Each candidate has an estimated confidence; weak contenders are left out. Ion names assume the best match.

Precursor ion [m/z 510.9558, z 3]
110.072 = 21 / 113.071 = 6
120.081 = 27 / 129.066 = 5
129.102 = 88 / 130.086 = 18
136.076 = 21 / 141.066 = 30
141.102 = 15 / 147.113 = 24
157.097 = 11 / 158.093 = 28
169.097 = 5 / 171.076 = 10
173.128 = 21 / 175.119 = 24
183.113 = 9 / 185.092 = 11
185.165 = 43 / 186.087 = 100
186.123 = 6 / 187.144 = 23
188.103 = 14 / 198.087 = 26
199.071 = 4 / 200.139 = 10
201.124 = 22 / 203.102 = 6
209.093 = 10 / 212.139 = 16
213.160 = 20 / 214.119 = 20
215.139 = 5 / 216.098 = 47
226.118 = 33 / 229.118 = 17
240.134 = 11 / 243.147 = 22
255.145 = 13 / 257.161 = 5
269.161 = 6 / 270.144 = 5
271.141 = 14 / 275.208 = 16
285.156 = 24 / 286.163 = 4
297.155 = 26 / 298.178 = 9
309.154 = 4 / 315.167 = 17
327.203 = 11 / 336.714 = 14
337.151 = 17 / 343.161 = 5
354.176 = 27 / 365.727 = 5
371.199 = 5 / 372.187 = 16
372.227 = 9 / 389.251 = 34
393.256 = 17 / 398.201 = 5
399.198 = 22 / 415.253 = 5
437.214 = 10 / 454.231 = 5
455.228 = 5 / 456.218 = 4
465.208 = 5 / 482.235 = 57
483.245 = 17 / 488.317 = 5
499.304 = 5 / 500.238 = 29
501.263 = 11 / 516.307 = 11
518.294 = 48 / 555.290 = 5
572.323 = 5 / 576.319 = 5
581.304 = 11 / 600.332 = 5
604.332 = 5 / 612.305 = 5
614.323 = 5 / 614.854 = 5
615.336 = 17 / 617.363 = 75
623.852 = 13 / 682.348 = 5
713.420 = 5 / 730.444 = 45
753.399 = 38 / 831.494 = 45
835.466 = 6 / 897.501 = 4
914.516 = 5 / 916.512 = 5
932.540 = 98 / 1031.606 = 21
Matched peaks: 147.113: y1, 275.208: y2, 389.251: y3, 518.294: y4, 617.363: y5, 730.444: y6, 365.727: y6 2+, 831.494: y7, 932.540: y8, 1031.606: y9, 516.307: y9 2+, 623.852: y11 2+, 129.066: b1, 186.087: b2, 285.156: b3, 399.198: b4, 129.102: y1-H2O, 130.086: y1-NH3, 372.227: y3-NH3, 501.263: y4-NH3, 600.332: y5-NH3, 713.420: y6-NH3, 614.854: y11-H2O 2+, 615.336: y11-NH3 2+, 482.235: b5-H2O, 581.304: b6-H2O, 682.348: b7-H2O, 158.093: a2, 257.161: a3, 157.097: int(GV), 173.128: int(TV-CO), 183.113: int(TV-H2O), 185.092: int(TT-H2O), 185.165: int(LV-CO), 186.123: int(VN-CO), 187.144: int(TL-CO), 188.103: int(NT-CO), 198.087: int(NT-H2O), 201.124: int(TV), 203.102: int(TT), 213.160: int(LV), 214.119: int(VN), 215.139: int(TL), 216.098: int(NT), 229.118: int(VE), 243.147: int(NK), 271.141: int(GVN), 297.155: int(VNT-H2O), 315.167: int(VNT), 343.161: int(VEN), 354.176: int(ENK-H2O), 372.187: int(ENK), 415.253: int(VTTL)
Peptide call: (+57.02)-AGVNTVTTLVENKK, probability 90%
PTMs: carbamidomethylation on the N-terminus; Monoisotopic mass: 1529.8413 Da; Precursor error: +2.8 ppm; Share of listed intensity explained: 71%; Cleavages seen: 13 of 13; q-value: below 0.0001; Source protein: Large ribosomal subunit protein eL8 (RPL7A, P62424); Position in protein: 138-151; Taxon: Homo sapiens; Observed mass: 1529.846 Da

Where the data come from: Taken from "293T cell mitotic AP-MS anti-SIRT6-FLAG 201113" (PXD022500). The sample originates from Homo sapiens. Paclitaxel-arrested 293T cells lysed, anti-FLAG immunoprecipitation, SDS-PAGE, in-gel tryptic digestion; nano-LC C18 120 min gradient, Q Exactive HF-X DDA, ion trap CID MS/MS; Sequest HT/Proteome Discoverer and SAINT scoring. Cleavage enzyme: trypsin. Peptides were fragmented with HCD.